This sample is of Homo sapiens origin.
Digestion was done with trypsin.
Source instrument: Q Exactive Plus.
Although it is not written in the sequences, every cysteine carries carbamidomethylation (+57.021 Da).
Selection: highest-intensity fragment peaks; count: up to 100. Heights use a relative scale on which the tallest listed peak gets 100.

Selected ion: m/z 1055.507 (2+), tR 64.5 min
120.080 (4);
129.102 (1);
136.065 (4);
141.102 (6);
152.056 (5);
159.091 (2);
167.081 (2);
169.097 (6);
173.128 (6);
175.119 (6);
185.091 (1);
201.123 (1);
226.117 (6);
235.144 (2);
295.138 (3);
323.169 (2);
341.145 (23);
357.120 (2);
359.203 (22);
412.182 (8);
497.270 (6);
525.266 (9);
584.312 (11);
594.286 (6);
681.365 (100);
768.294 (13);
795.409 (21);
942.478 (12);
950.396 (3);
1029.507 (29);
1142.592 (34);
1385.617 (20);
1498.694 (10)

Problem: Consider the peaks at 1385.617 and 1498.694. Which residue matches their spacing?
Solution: The gap equals 113.077 and corresponds to leucine or isoleucine (L/I), which has a residue mass of 113.084.

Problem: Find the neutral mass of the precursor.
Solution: It comes to 2108.999 Da, via (m/z − 1.00728) × 2.

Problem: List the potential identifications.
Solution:
* SLPAGDALY(ph)LSFNPPQPSR (prob. 99%)

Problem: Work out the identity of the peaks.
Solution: y1 at 175.12; y3 at 359.20; y5 at 584.31; y6 at 681.37; y7 at 795.41; y8 at 942.48; y9 at 1029.51; y10 at 1142.59; y11 at 1385.62; y12 at 1498.69; b2 at 201.12; b7-H2O at 594.29; b9-H2O at 950.40; a2 at 173.13; int(PA-CO) at 141.10; int(PS-H2O) at 167.08; int(PA) at 169.10; int(PS) at 185.09; int(PQ) at 226.12; int(PPQ) at 323.17; int(PAGD) at 341.15; int(LY(ph)) at 357.12; int(PAGDA) at 412.18; int(PAGDAL) at 525.27; imm(F) at 120.08

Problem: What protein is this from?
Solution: Rho guanine nucleotide exchange factor 2 (ARHGEF2, Q92974), residues 886 to 904.

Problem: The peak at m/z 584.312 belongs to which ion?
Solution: The annotation at m/z 584.312 is y5, which stands for the last 5 residues (PQPSR), charge 1+.

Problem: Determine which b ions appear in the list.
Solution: b2.